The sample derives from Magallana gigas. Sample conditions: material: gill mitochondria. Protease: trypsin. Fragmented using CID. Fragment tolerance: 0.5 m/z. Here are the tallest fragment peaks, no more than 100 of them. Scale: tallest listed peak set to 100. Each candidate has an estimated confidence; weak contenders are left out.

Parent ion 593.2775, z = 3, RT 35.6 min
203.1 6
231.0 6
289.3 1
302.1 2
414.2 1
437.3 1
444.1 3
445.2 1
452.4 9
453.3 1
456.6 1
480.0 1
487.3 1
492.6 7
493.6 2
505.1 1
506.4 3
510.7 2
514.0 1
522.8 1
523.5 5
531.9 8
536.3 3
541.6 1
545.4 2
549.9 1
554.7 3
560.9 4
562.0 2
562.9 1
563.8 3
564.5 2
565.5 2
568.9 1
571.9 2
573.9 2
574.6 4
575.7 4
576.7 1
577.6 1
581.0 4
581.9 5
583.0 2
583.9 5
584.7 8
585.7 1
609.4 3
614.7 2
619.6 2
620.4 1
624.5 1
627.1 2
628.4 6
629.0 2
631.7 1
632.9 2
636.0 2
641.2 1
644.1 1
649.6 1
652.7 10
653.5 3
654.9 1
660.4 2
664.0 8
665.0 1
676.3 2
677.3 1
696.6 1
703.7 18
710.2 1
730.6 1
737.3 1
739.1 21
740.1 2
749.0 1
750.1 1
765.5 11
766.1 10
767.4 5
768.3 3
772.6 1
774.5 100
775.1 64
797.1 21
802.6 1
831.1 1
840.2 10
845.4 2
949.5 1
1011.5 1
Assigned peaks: a2 (203.1), b2 (231.0), y3 (452.4), y3 iso1 (453.3), y4 (523.5), b11++ (563.8), y9++ (573.9), y10++ (609.4), b12++ (628.4), y11++ or y5 (652.7), b13++ (664.0), y12++ (703.7), y13++ (739.1), y14-H2O++ (765.5), y6 (767.4), y6 iso1 (768.3), y14++ (774.5), y15++ (840.2)
Hits:
#1 VMAATSAHELDEAYNR, firm
Modified residues: none
Chemical formula: C74H116N22O27S
Calculated monoisotopic mass: 1776.8101 Da
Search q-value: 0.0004
Source protein: AN1-type zinc finger protein 6 (A0A8W8P276)
Protein positions: 84-99
Neutral mass: 1776.811 Da
Residues the ladder does not order: T5-S6, H8-L10, Y14-R16